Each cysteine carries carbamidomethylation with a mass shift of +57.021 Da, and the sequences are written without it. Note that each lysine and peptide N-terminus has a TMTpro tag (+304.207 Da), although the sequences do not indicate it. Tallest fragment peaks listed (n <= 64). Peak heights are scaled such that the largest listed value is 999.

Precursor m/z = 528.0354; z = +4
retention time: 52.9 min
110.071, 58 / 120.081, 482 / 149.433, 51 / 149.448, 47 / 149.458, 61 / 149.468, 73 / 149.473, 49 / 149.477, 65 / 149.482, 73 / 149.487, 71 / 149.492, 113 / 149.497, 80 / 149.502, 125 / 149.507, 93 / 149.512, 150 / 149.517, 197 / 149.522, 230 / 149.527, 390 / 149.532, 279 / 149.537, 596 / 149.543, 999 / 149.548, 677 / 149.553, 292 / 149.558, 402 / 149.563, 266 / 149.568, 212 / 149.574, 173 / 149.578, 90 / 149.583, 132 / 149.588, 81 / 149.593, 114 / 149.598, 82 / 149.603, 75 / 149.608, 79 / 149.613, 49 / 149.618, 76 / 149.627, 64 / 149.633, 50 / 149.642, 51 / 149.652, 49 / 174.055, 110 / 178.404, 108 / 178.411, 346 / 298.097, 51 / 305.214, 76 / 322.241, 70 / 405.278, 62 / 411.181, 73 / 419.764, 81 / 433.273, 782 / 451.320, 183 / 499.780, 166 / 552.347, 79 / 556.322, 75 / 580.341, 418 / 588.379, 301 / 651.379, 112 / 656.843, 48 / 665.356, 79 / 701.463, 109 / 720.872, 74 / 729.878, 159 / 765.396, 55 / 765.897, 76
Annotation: {"y1": 451.320, "y2": 588.379, "y3": 701.463, "y4^2+": 419.764, "y5^2+": 499.780, "y6^2+": 556.322, "y7^2+": 665.356, "y8^2+": 729.878, "y9^2+": 765.396, "b1": 433.273, "b2": 580.341, "b3": 651.379, "y7-17^2+": 656.843, "y8-18^2+": 720.872, "a1": 405.278, "a2": 552.347, "ICH internal": 411.181, "H immonium": 110.071, "F immonium": 120.081, "intact tag": 305.214, "y9^2+ M+1": 765.897}
Proposed peptides:
1. QFAEW(+31.99)ICHLHK, fairly confident
Error: +0.1 ppm
Matched intensity: 32%
Bond coverage: 10 of 10
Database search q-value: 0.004
Taxon: Homo sapiens
Neutral mass: 2108.112 Da
Stretches of unproven order: none

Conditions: Sample organism: Homo sapiens. enzyme=trypsin. Acquisition: HCD on Orbitrap Fusion Lumos.